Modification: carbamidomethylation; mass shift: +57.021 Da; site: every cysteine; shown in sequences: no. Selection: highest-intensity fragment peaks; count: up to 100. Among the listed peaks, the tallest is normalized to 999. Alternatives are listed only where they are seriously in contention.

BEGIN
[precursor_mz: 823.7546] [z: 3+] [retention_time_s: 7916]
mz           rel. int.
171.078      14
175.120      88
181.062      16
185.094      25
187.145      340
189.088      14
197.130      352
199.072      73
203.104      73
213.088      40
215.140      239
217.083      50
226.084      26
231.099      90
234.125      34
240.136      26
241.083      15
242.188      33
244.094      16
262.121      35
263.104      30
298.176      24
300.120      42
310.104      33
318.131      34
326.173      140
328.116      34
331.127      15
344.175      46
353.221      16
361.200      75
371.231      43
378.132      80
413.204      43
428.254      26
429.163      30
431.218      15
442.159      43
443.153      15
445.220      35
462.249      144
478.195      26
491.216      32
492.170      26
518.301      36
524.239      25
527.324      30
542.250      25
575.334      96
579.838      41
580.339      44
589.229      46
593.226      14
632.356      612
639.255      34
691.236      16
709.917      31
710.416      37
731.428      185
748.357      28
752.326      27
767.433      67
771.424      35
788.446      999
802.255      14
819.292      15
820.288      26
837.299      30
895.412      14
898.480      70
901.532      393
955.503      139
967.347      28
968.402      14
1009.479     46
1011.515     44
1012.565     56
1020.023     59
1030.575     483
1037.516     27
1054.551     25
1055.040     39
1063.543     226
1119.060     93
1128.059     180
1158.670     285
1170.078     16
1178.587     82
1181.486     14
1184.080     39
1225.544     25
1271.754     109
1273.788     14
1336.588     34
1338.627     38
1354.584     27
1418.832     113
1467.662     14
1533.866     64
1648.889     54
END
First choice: LTESENFDDFLKELGVGLTWR [firm]
Mods: none | Precursor error: +7.9 ppm | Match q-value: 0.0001 | Protein: Fatty acid-binding protein (8043635, B7QMW0) | Protein positions: 11-31 | Residues whose order the peaks leave open: none
Annotated peaks: y1 = 175.120 | a2 = 187.145 | int ES-CO = 189.088 | b2-H2O = 197.130 | int ES-H2O = 199.072 | int TE-CO = 203.104 | int TE-H2O = 213.088 | b2 = 215.140 | int ES = 217.083 | int EN-H2O = 226.084 | int TE = 231.099 | int NF-CO = 234.125 | int LK = 242.188 | int EN = 244.094 | int NF = 262.121 | int FD = 263.104 | int TES-H2O = 300.120 | int TES = 318.131 | b3-H2O = 326.173 | int SEN = 331.127 | y2-NH3 = 344.175 | int LKE-H2O = 353.221 | y2 = 361.200 | int LKE = 371.231 | int FDD = 378.132 | b4-H2O = 413.204 | int KELG = 428.254 | b4 = 431.218 | y3-NH3 = 445.220 | y3 = 462.249 | int SENF = 478.195 | int DDFL = 491.216 | int FLKE = 518.301 | b5-H2O = 542.250 | y4 = 575.334 | y10++ = 579.838 | y10++ 13C = 580.339 | y5 = 632.356 | y12++ = 709.917 | y12++ 13C = 710.416 | y6 = 731.428 | y13++ = 767.433 | y7-NH3 = 771.424 | y7 = 788.446 | y15++ = 898.480 | y8 = 901.532 | y16++ = 955.503 | y17-NH3++ = 1011.515 | y9-H2O = 1012.565 | y17++ = 1020.023 | y9 = 1030.575 | b19++ = 1055.040 | y18++ = 1063.543 | y19-H2O++ = 1119.060 | y19++ = 1128.059 | y10 = 1158.670 | y20-NH3++ = 1170.078 | y20++ = 1178.587 | y11 = 1271.754 | y12 = 1418.832 | y13 = 1533.866 | y14 = 1648.889

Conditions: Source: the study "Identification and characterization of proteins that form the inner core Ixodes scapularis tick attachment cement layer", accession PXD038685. Organisms in this study: Ixodes scapularis and Oryctolagus cuniculus. The sample: extract: urea protein extract, trypsin digest. Proteolysis: trypsin. For these measurements the instrument was Q Exactive HF.